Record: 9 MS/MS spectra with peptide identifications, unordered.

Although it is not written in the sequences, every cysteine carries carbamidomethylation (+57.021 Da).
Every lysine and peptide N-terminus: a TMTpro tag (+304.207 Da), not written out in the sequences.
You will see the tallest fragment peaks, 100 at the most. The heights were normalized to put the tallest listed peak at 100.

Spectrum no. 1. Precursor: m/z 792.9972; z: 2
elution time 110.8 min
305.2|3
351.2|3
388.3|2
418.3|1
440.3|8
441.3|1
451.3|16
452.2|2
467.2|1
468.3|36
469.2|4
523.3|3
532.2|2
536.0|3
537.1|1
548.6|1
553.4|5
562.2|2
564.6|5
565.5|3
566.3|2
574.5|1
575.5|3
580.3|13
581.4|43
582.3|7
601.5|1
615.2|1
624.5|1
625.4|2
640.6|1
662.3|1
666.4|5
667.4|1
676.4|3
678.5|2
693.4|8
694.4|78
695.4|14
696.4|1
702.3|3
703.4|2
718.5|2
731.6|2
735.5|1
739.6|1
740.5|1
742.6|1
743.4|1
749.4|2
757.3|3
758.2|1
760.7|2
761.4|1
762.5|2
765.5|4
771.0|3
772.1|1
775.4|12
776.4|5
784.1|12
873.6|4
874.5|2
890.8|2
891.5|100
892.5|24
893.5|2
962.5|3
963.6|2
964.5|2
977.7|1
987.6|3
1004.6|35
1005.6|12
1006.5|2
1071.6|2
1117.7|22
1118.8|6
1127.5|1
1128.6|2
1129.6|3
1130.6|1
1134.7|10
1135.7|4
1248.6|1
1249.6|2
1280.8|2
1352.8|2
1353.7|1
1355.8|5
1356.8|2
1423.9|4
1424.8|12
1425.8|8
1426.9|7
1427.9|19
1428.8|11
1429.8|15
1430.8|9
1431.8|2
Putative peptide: YILPTLEK
Estimated probability: 0.99
Modifications: only the fixed ones; Bond coverage: 6 of 7; Precursor neutral mass: 1583.980 Da; Residues whose order the peaks leave open: P4-T5
Peak identities:
440.3,a1
451.3,y1
452.2,y1 isotope
468.3,b1
469.2,b1 isotope
553.4,a2
580.3,y2
581.4,b2
582.3,b2 isotope
666.4,a3
693.4,y3
694.4,b3
695.4,b3 isotope
784.1,precursor-H2O 2+
873.6,y5-H2O
891.5,y5
892.5,b5
893.5,b5 isotope
1004.6,y6
1117.7,y7
1118.8,y7 isotope
1134.7,b7
1135.7,b7 isotope

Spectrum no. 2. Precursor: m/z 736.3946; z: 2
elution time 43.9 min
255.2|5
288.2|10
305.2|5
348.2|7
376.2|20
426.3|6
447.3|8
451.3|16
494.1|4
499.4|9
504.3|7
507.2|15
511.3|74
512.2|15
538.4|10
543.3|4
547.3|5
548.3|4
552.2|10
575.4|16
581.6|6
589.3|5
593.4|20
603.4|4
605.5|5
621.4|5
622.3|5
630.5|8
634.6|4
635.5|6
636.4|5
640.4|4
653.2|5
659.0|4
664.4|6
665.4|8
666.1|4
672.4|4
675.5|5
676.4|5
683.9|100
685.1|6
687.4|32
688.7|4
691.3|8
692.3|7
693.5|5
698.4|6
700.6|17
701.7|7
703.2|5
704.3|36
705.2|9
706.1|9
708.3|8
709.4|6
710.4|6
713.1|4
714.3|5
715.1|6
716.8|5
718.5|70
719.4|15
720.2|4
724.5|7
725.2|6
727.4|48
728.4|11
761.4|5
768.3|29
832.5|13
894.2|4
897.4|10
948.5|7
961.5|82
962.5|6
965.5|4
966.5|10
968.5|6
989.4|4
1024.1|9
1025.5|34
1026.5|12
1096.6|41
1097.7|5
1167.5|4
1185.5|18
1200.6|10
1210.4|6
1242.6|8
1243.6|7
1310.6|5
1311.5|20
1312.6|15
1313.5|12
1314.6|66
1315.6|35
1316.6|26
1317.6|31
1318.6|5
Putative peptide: AAGAEGAEPAAPR
Estimated probability: 0.99
Modifications: only the fixed ones; Bond coverage: 9 of 12; Precursor neutral mass: 1470.775 Da; Residues whose order the peaks leave open: P9-A11, P12-R13
Peak identities:
255.2,y2-NH3
348.2,a1
376.2,b1
447.3,b2
504.3,b3
511.3,y5
512.2,y5 isotope
547.3,a4
575.4,b4
622.3,y6-H2O
640.4,y6
676.4,a5
704.3,b5
705.2,b5 isotope
727.4,precursor-H2O 2+
761.4,b6
768.3,y8
832.5,b7
897.4,y9
961.5,b8
962.5,b8 isotope
968.5,y10
1025.5,y11
1026.5,y11 isotope
1096.6,y12
1097.7,y12 isotope
1200.6,b11

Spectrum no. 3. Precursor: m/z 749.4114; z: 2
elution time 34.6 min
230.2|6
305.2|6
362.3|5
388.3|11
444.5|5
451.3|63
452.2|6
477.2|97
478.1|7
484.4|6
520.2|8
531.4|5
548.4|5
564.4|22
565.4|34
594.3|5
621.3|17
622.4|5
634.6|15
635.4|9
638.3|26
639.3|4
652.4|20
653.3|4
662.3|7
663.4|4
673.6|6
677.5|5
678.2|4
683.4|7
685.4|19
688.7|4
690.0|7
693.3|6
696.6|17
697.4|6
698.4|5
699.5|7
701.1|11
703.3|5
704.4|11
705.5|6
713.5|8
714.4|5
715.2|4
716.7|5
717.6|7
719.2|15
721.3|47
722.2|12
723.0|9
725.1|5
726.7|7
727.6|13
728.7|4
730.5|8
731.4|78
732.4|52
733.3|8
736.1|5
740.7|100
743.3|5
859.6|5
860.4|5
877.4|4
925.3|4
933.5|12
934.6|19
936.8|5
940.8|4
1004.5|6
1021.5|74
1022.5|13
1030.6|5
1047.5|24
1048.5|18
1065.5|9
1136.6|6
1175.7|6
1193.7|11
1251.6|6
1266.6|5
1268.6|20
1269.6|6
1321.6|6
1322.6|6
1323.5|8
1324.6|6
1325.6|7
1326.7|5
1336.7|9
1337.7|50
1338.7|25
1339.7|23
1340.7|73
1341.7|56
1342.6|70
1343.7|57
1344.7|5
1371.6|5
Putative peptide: GDSGQPSNK
Estimated probability: 0.99
Modifications: only the fixed ones; Bond coverage: 7 of 8; Precursor neutral mass: 1496.808 Da; Residues whose order the peaks leave open: Q5-P6
Peak identities:
362.3,b1
451.3,y1
452.2,y1 isotope
477.2,b2
478.1,b2 isotope
548.4,y2-NH3
564.4,b3
565.4,y2
621.3,b4
622.4,b4 isotope
652.4,y3
653.3,y3 isotope
731.4,b5-H2O
740.7,precursor-H2O 2+
859.6,y5-H2O
933.5,b7
934.6,y6
1004.5,y7-NH3
1021.5,y7
1022.5,y7 isotope
1047.5,b8
1048.5,b8 isotope
1136.6,y8

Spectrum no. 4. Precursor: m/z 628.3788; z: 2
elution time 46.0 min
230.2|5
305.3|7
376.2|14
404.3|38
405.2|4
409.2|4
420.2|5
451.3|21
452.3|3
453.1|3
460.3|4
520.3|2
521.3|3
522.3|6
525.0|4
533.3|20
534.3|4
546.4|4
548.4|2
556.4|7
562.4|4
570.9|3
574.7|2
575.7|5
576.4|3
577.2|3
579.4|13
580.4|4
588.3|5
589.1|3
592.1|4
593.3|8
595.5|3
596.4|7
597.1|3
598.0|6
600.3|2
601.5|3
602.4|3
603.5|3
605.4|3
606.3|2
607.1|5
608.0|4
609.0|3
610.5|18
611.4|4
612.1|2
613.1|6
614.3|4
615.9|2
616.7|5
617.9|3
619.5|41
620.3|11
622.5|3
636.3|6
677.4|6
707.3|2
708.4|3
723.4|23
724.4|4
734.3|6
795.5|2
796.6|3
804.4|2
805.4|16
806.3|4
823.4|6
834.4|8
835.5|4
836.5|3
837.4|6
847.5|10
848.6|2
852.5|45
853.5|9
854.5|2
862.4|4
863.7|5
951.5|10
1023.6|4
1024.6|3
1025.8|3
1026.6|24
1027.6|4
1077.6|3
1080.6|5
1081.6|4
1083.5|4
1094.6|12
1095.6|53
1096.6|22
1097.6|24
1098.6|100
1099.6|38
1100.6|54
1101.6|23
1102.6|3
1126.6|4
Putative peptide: VESGGAK
Estimated probability: 0.99
Modifications: only the fixed ones; Bond coverage: 6 of 6; Precursor neutral mass: 1254.743 Da; Residues whose order the peaks leave open: none
Peak identities:
376.2,a1
404.3,b1
405.2,b1 isotope
451.3,y1
452.3,y1 isotope
522.3,y2
533.3,b2
534.3,b2 isotope
562.4,y3-NH3
579.4,y3
580.4,y3 isotope
619.5,precursor-H2O 2+
620.3,b3
636.3,y4
677.4,b4
723.4,y5
724.4,y5 isotope
734.3,b5
805.4,b6
806.3,b6 isotope
834.4,y6-H2O
852.5,y6
853.5,y6 isotope

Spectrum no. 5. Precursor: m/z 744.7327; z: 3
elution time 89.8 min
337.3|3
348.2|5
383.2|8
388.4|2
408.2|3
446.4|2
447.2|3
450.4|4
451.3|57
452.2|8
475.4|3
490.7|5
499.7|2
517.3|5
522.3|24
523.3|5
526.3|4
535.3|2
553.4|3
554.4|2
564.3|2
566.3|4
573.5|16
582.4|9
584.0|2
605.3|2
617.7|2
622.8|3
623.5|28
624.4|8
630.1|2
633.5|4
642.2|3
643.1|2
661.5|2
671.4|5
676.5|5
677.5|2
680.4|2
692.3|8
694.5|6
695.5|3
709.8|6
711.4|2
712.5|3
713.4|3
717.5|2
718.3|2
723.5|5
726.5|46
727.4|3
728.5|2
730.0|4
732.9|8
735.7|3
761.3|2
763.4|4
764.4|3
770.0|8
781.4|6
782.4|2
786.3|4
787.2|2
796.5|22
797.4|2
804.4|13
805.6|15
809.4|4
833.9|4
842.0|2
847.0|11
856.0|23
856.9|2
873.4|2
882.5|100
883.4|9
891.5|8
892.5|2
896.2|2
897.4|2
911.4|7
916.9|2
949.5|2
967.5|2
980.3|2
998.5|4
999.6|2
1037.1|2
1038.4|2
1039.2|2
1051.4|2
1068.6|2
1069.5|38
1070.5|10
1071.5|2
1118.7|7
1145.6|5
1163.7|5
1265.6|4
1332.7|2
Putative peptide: TCPTFSAPVGESATAK
Estimated probability: 0.99
Modifications: only the fixed ones; Bond coverage: 10 of 15; Precursor neutral mass: 2231.176 Da; Residues whose order the peaks leave open: T1-C2, P3-F5, P8-V9, G10-E11
Peak identities:
451.3,y1
452.2,y1 isotope
522.3,y2
523.3,y2 isotope
566.3,b2
573.5,y9-H2O 2+
582.4,y9 2+
623.5,y3
624.4,y3 isotope
633.5,b9 2+
661.5,y11 2+
676.5,y4-H2O
677.5,y4-H2O isotope
694.5,y4
695.5,y4 isotope
726.5,b11 2+
763.4,y5-H2O
770.0,b12 2+
781.4,y5
782.4,y5 isotope
796.5,b13-H2O 2+
805.6,b13 2+
833.9,y14 2+
847.0,b14-H2O 2+
856.0,b14 2+
882.5,b15-H2O 2+
891.5,b15 2+
911.4,b5
998.5,b6
999.6,b6 isotope
1069.5,b7
1070.5,b7 isotope
1163.7,y9
1265.6,b9

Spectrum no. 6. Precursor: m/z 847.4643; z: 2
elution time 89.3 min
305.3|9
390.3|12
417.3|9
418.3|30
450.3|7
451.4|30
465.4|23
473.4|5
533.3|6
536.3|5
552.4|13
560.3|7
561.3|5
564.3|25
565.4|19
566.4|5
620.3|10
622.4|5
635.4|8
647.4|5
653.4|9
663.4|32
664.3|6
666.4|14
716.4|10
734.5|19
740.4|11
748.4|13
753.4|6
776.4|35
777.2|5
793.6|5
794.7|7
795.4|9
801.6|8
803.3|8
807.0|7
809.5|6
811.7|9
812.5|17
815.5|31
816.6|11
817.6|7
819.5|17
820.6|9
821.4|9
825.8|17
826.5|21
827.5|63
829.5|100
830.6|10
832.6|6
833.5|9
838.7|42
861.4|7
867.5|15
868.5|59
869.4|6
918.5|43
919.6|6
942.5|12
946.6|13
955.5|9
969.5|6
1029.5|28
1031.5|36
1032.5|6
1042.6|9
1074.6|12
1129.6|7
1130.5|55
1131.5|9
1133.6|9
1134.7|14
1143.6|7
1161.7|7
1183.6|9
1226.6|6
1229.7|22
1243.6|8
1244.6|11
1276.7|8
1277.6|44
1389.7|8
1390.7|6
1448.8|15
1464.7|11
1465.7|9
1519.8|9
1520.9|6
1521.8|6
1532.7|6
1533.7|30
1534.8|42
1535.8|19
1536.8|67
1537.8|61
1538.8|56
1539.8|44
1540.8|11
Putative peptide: CVVIGLQSTGEAR
Estimated probability: 0.99
Modifications: only the fixed ones; Bond coverage: 10 of 12; Precursor neutral mass: 1692.914 Da; Residues whose order the peaks leave open: T9-E11
Peak identities:
465.4,b1
533.3,y5
536.3,a2
564.3,b2
620.3,y6
635.4,a3
663.4,b3
664.3,b3 isotope
748.4,y7
776.4,b4
777.2,b4 isotope
815.5,b5-H2O
816.6,b5-H2O isotope
833.5,b5
838.7,precursor-H2O 2+
861.4,y8
918.5,y9
919.6,y9 isotope
946.6,b6
1031.5,y10
1032.5,y10 isotope
1074.6,b7
1130.5,y11
1131.5,y11 isotope
1133.6,a8
1143.6,b8-H2O
1161.7,b8
1229.7,y12
1244.6,b9-H2O
1448.8,b11
1519.8,b12
1520.9,b12 isotope

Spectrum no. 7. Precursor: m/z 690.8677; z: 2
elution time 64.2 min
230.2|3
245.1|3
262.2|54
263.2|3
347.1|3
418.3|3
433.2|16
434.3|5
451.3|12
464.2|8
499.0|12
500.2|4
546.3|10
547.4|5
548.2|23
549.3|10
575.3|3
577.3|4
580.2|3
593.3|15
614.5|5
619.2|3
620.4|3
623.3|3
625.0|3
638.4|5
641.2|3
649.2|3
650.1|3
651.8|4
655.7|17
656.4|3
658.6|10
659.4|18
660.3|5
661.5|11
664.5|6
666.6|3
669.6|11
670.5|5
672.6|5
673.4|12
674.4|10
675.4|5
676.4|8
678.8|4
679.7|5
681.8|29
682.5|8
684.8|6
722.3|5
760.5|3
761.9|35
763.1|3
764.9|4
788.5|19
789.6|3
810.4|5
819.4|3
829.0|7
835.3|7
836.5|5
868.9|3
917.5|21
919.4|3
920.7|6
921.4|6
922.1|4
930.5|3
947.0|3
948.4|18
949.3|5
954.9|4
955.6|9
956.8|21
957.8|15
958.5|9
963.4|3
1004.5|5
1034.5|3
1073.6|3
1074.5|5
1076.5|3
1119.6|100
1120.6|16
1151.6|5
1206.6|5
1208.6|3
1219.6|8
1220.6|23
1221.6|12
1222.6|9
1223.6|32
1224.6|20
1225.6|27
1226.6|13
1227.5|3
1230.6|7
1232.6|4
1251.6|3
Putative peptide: QILEESDSR
Estimated probability: 0.99
Modifications: only the fixed ones; Bond coverage: 8 of 8; Precursor neutral mass: 1379.721 Da; Residues whose order the peaks leave open: none
Peak identities:
262.2,y2
433.2,b1
434.3,b1 isotope
464.2,y4
546.3,b2
575.3,y5-H2O
593.3,y5
659.4,b3
660.3,b3 isotope
681.8,precursor-H2O 2+
722.3,y6
760.5,a4
788.5,b4
789.6,b4 isotope
835.3,y7
836.5,y7 isotope
917.5,b5
930.5,y8-H2O
948.4,y8
949.3,y8 isotope
1004.5,b6
1119.6,b7
1120.6,b7 isotope
1206.6,b8

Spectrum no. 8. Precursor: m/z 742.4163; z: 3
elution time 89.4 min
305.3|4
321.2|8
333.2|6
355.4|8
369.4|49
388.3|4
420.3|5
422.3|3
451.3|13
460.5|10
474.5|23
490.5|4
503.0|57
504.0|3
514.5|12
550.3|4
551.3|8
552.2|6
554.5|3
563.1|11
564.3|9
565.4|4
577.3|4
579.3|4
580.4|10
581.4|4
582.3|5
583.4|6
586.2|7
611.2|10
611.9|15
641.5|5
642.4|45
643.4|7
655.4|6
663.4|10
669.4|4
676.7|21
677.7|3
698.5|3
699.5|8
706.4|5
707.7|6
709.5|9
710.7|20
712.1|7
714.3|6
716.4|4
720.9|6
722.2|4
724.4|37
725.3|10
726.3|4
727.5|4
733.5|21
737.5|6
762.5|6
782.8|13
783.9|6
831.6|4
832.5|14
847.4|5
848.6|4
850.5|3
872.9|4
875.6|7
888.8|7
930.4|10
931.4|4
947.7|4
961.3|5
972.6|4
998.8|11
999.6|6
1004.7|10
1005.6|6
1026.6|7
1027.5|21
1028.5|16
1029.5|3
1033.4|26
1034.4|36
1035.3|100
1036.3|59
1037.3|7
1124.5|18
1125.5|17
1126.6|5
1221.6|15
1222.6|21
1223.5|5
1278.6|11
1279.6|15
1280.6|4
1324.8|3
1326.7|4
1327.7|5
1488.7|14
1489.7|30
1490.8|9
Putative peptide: KPLGPPPPSYTCFR
Estimated probability: 0.99
Modifications: only the fixed ones; Bond coverage: 7 of 13; Precursor neutral mass: 2224.227 Da; Residues whose order the peaks leave open: P2-L3, P8-Y10, T11-R14
Peak identities:
369.4,b1 2+
474.5,b3 2+
503.0,b4 2+
514.5,y8 2+
563.1,y9 2+
583.4,y4
611.2,y10 2+
709.5,a1
737.5,b1
930.4,y7
931.4,y7 isotope
947.7,b3
1004.7,b4
1005.6,b4 isotope
1027.5,y8
1028.5,y8 isotope
1124.5,y9
1221.6,y10
1278.6,y11
1488.7,y13

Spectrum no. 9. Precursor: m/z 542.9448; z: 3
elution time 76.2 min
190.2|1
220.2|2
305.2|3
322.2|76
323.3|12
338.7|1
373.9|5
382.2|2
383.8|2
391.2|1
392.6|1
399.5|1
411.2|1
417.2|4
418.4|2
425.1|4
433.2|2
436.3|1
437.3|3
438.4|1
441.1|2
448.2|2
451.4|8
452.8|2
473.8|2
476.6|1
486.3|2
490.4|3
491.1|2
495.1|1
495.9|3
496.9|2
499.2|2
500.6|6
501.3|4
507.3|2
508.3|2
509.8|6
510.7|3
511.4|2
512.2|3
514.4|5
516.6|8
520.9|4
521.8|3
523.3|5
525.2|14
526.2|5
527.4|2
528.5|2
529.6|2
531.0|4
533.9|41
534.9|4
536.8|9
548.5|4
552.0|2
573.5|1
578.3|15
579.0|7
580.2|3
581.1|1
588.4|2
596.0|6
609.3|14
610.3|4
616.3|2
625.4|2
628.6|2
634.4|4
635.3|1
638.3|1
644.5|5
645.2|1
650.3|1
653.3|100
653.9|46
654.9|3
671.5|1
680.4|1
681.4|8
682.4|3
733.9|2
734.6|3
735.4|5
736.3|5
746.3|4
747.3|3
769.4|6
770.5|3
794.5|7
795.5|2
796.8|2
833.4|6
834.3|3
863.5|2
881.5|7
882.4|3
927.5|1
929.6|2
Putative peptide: QTFLSHGDDFR
Estimated probability: 0.99
Modifications: only the fixed ones; Bond coverage: 5 of 10; Precursor neutral mass: 1625.813 Da; Residues whose order the peaks leave open: Q1-F3, G7-D9, F10-R11
Peak identities:
322.2,y2
417.2,y7 2+
473.8,y8 2+
509.8,b6 2+
536.8,precursor-H2O 3+
609.3,y5
610.3,y5 isotope
653.3,b9 2+
681.4,b3
682.4,b3 isotope
746.3,y6
794.5,b4
795.5,b4 isotope
833.4,y7
834.3,y7 isotope
863.5,b5-H2O
881.5,b5
882.4,b5 isotope

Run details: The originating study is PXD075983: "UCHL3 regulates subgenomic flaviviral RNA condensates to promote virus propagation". Sample source (organism): Homo sapiens. Biotin-labelled proteins captured on streptavidin magnetic beads, eluted by boiling, digested, TMT labelled, peptides fractionated; LC-MS/MS on Q Exactive Orbitrap. Experimental condition: strain: HEK293; material: streptavidin pulldown of cell lysate; extract: biotinylated proteins (BASU proximity labelling, streptavidin enrichment); mixed conditions: ZIKV sfRNA-BoxB or control RNA motif, Zika virus or mock infection. The peptides come from proteins digested with trypsin. Recorded with CID fragmentation (instrument: Q Exactive HF). Fragment masses are of low resolution, good to about 0.5 m/z.